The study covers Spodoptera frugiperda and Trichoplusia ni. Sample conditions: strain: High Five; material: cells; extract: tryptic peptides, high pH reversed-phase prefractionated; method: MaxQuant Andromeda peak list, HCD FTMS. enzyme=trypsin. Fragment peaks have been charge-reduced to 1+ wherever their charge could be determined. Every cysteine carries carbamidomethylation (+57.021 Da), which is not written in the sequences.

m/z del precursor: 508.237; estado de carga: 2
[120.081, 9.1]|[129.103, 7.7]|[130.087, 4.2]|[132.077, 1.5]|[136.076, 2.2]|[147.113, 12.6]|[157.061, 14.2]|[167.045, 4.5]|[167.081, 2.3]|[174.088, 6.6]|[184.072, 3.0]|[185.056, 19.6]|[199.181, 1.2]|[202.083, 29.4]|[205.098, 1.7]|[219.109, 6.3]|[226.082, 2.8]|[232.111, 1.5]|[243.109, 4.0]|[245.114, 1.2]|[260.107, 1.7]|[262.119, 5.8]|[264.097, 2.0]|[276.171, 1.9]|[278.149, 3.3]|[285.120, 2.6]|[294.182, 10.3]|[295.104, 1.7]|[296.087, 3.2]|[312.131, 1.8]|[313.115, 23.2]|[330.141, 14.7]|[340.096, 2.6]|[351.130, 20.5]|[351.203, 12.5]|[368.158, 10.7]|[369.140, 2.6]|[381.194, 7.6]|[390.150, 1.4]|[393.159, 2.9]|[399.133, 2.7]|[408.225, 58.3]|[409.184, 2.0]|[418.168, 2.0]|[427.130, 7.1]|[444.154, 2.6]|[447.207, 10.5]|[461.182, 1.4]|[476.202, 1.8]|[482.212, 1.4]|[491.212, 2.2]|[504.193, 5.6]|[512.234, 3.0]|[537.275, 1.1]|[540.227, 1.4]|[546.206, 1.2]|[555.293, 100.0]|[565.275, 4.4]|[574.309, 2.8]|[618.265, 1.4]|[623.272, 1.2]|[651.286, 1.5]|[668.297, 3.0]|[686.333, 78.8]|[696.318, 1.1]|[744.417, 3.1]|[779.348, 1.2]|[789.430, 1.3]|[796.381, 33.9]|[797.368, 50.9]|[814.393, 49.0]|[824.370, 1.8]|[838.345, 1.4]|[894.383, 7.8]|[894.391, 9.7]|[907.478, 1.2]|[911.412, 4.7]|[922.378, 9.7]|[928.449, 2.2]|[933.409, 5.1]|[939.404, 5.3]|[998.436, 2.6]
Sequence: SNQMFGGFK (near certain, 99%)
Share of listed intensity explained: 69%
Backbone bonds with an ion: 7 of 8
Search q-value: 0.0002
Organism: Trichoplusia ni
Measured neutral mass: 1014.459 Da
Assigned peaks: y1 = 147.113 | y2 = 294.182 | y3 = 351.203 | y4 = 408.225 | y5 = 555.293 | y5^2 = 278.149 | y6 = 686.333 | y7 = 814.393 | b2 = 202.083 | b3 = 330.141 | b4 = 461.182 | y1-H2O = 129.103 | y1-NH3 = 130.087 | y2-H2O = 276.171 | y7-NH3 = 797.368 | y8-NH3 = 911.412 | b2-H2O = 184.072 | b2-NH3 = 185.056 | b3-H2O = 312.131 | b3-NH3 = 313.115 | b4-NH3 = 444.154 | a2 = 174.088 | int. FG = 205.098 | int. QM-CO = 232.111 | int. NQ = 243.109 | int. QM = 260.107 | int. FGG = 262.119 | int. MFGG = 393.159 | int. FGGF = 409.184 | F immonium = 120.081